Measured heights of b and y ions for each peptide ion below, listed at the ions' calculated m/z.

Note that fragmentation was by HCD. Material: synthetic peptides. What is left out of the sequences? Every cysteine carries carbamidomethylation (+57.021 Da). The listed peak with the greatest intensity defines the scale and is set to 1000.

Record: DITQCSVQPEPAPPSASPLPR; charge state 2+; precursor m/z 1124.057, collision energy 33
- 175.12 80 y1
- 229.12 56 b2
- 272.17 56 y2
- 330.17 37 b3
- 458.22 46 b4
- 482.31 79 y4
- 569.34 61 y5
- 618.26 54 b5
- 640.38 23 y6
- 705.29 20 b6
- 804.36 18 b7
- 824.46 38 y8
- 921.52 396 y9
- 932.41 15 b8
- 992.55 17 y10
- 1089.61 413 y11
- 1218.65 35 y12
- 1315.70 1000 y13
- 1443.76 170 y14
- 1542.83 51 y15
- 1629.86 56 y16
- 1789.89 27 y17

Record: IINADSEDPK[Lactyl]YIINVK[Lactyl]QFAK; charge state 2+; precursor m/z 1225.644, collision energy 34
- 147.11 431 y1
- 218.15 308 y2
- 227.18 839 b2
- 341.22 917 b3
- 365.22 533 y3
- 493.28 285 y4
- 693.39 900 y5
- 858.38 369 b8
- 906.50 1000 y7
- 1019.59 666 y8
- 1132.67 611 y9
- 1295.74 486 y10
- 1592.90 514 y12

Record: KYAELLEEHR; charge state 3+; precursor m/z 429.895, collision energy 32
- 156.59 71 y2 2+
- 175.12 947 y1
- 285.64 50 y4 2+
- 292.17 7 b2
- 303.17 129 b5 2+
- 312.18 480 y2
- 342.18 232 y5 2+
- 363.20 49 b3
- 398.72 84 y6 2+
- 441.22 464 y3
- 463.24 179 y7 2+
- 488.75 25 b8 2+
- 492.25 221 b4
- 498.76 73 y8 2+
- 557.28 50 b9 2+
- 570.26 1000 y4
- 580.29 126 y9 2+
- 605.33 305 b5
- 683.35 367 y5
- 718.41 207 b6
- 796.43 144 y6
- 925.47 108 y7
- 996.51 80 y8

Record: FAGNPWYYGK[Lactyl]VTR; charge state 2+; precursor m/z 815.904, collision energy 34
- 175.12 209 y1
- 219.11 293 b2
- 276.13 130 b3
- 276.17 60 y2
- 375.24 53 y3
- 390.18 87 b4
- 621.32 131 y9 2+
- 632.37 286 y5
- 673.31 22 b6
- 795.44 989 y6
- 958.50 645 y7
- 1144.58 323 y8
- 1241.63 1000 y9
- 1355.64 74 b11
- 1355.67 74 y10
- 1412.70 102 y11

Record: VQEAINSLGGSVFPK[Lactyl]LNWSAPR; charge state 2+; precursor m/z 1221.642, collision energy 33
- 175.12 169 y1
- 228.13 303 b2
- 272.17 224 y2
- 343.21 95 y3
- 357.18 248 b3
- 428.21 320 b4
- 430.24 119 y4
- 541.30 54 b5
- 616.32 147 y5
- 730.36 254 y6
- 843.45 115 y7
- 1140.62 1000 y9
- 1287.68 460 y10
- 1386.75 197 y11
- 1473.78 151 y12
- 1530.81 253 y13
- 1587.83 860 y14
- 1700.91 144 y15
- 1787.94 239 y16
- 1901.99 223 y17

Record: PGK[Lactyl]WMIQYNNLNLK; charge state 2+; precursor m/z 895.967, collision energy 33
- 147.11 190 y1
- 155.08 50 b2
- 260.20 105 y2
- 355.20 1000 b3
- 541.28 209 b4
- 601.37 71 y5
- 672.32 256 b5
- 715.41 119 y6
- 785.40 99 b6
- 878.47 184 y7
- 913.46 92 b7
- 1006.53 263 y8
- 1119.62 244 y9
- 1190.57 79 b9
- 1250.66 171 y10
- 1436.74 146 y11

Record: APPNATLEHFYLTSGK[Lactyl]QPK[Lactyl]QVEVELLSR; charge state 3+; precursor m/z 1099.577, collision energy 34
- 169.10 138 b2
- 175.12 191 y1
- 262.15 108 y2
- 375.24 75 y3
- 488.32 83 y4
- 617.36 119 y5
- 685.39 193 y11 2+
- 716.43 84 y6
- 794.40 63 b8
- 845.47 257 y7
- 931.46 59 b9
- 944.54 231 y8
- 1072.60 238 y9
- 1078.53 77 b10
- 1241.59 78 b11
- 1354.68 90 b12
- 1369.77 1000 y11
- 1927.95 70 b17

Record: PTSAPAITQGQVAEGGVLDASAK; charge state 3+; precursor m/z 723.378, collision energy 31
- 147.11 162 y1
- 199.11 217 b2
- 218.15 119 y2
- 286.14 132 b3
- 305.18 147 y3
- 357.18 412 b4
- 376.22 327 y4
- 454.23 84 b5
- 491.25 266 y5
- 525.27 420 b6
- 558.80 30 y12 2+
- 604.33 415 y6
- 638.35 802 b7
- 703.40 111 y7
- 739.40 114 b8
- 760.42 225 y8
- 765.89 6 y16 2+
- 817.44 925 y9
- 867.46 174 b9
- 906.48 51 y19 2+
- 924.48 65 b10
- 946.48 660 y10
- 1017.52 1000 y11
- 1052.54 214 b11
- 1116.59 372 y12
- 1151.61 30 b12
- 1222.64 21 b13
- 1244.65 23 y13
- 1301.67 144 y14
- 1429.73 14 y15
- 1465.73 6 b16
- 1530.78 18 y16
- 1564.80 2 b17

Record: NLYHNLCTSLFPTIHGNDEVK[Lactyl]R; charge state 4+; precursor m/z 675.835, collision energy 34
- 175.12 175 y1
- 228.13 118 b2
- 302.18 28 y4 2+
- 321.65 13 b5 2+
- 375.24 39 y2
- 378.20 32 b6 2+
- 391.20 31 b3
- 446.57 91 y11 3+
- 474.30 57 y3
- 495.59 25 y12 3+
- 513.75 400 y8 2+
- 528.26 119 b4
- 570.29 108 y9 2+
- 603.35 130 y4
- 620.82 66 y10 2+
- 642.30 134 b5
- 669.34 1000 y11 2+
- 718.37 50 y5
- 742.88 391 y12 2+
- 755.38 231 b6
- 799.42 45 y13 2+
- 832.42 93 y6
- 842.94 70 y14 2+
- 889.44 622 y7
- 893.46 50 y15 2+
- 1026.50 534 y8
- 1139.58 99 y9
- 1240.63 85 y10
- 1337.68 236 y11
- 1484.75 30 y12

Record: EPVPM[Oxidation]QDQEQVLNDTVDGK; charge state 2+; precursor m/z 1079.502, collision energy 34
- 147.11 328 y1
- 204.13 631 y2
- 319.16 1000 y3
- 326.17 288 b3
- 418.23 565 y4
- 519.28 526 y5
- 748.35 597 y7
- 861.43 796 y8
- 916.92 538 y16 2+

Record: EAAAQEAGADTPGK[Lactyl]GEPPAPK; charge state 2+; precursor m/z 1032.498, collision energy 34
- 147.11 36 y1
- 201.09 110 b2
- 244.17 139 y2
- 272.12 136 b3
- 343.16 66 b4
- 412.26 58 y4
- 471.22 73 b5
- 509.31 1000 y5
- 600.26 59 b6
- 671.30 36 b7
- 695.37 115 y7
- 952.51 28 y9
- 1049.56 383 y10
- 1150.61 160 y11
- 1265.64 129 y12
- 1336.67 75 y13
- 1393.70 269 y14
- 1464.73 130 y15
- 1593.78 79 y16

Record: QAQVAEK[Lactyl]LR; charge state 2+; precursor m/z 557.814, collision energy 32
- 175.12 458 y1
- 200.10 386 b2
- 288.20 138 y2
- 328.16 188 b3
- 488.32 163 y3
- 617.36 408 y4
- 627.31 22 b6
- 688.40 1000 y5
- 787.47 559 y6
- 915.53 387 y7
- 986.56 100 y8

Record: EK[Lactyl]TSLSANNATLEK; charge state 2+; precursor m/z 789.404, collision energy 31
- 147.11 32 y1
- 276.16 12 y2
- 330.17 114 b2
- 389.24 20 y3
- 431.21 37 b3
- 490.29 46 y4
- 518.25 3 b4
- 561.32 13 y5
- 574.30 6 y11 2+
- 631.33 3 b5
- 675.37 13 y6
- 718.36 3 b6
- 724.88 3 y13 2+
- 789.41 1000 y7
- 860.45 62 y8
- 947.48 158 y9
- 1060.56 53 y10
- 1088.52 3 b10
- 1147.60 59 y11
- 1248.64 89 y12
- 1302.65 1 b12

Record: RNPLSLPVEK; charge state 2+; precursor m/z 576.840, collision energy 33
- 147.11 316 y1
- 271.15 70 b2
- 276.16 295 y2
- 284.66 18 b5 2+
- 375.22 24 y3
- 389.73 131 b7 2+
- 439.27 11 b8 2+
- 472.28 348 y4
- 481.29 41 b4
- 568.32 253 b5
- 585.36 23 y5
- 672.39 20 y6
- 681.40 1000 b6
- 778.46 21 b7
- 877.53 437 b8
- 882.53 37 y8
- 996.57 21 y9
- 1006.57 389 b9